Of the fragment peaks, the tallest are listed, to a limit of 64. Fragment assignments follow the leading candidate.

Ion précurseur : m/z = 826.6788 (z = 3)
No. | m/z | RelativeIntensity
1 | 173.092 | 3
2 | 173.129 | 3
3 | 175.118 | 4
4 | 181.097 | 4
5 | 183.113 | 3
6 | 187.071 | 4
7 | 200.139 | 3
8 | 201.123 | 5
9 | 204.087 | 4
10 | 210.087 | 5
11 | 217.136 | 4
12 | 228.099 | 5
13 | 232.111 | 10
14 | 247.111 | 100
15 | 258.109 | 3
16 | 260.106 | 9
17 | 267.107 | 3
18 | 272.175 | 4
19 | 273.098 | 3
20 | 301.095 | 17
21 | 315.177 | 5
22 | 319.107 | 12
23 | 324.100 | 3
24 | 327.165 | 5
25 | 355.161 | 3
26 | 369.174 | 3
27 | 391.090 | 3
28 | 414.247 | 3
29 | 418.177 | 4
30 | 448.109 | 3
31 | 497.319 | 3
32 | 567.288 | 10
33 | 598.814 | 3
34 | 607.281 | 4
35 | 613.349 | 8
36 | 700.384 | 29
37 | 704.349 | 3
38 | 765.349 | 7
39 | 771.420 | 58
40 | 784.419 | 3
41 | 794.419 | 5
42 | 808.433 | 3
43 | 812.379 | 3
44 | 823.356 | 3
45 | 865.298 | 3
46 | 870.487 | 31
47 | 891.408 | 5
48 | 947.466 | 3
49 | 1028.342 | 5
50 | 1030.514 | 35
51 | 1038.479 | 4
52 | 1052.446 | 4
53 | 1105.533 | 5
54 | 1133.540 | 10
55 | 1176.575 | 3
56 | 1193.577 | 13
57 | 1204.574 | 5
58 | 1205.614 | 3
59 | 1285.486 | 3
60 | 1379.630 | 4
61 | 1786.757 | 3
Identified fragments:
247.111 → y2
613.349 → y5
700.384 → y6
771.420 → y7
870.487 → y8
1030.514 → y9
1193.577 → y10
1379.630 → y12
319.107 → b3
418.177 → b4
1028.342 → b9
301.095 → b3-H2O
187.071 → int GE
232.111 → int C[Carbamidomethyl]V-CO
258.109 → int AGE
260.106 → int C[Carbamidomethyl]V
315.177 → int ASR
324.100 → int YC[Carbamidomethyl]
391.090 → int C[Carbamidomethyl]DD
414.247 → int VASR
Possible peptides:
* GTC[Carbamidomethyl]VC[Carbamidomethyl]DDGYAGEYC[Carbamidomethyl]VASRPLPM 0.99
Modified residues: carbamidomethylation on C3, carbamidomethylation on C5 and carbamidomethylation on C14
Calculated monoisotopic mass: 2477.0120 Da
Error: +1.0 ppm
Explained intensity: 68%
Cleavages seen: 11 of 21
Measured neutral mass: 2477.015 Da
Termini: one end was not made by the enzyme
Residues whose order the peaks leave open: G1-C3, C5-Y9, G11-E12, R18-L20, P21-M22

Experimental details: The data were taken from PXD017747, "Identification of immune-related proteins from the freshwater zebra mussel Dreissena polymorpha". Organism of origin: Dreissena polymorpha. Enzymatic digestion was performed using trypsin. Acquired on Q Exactive HF.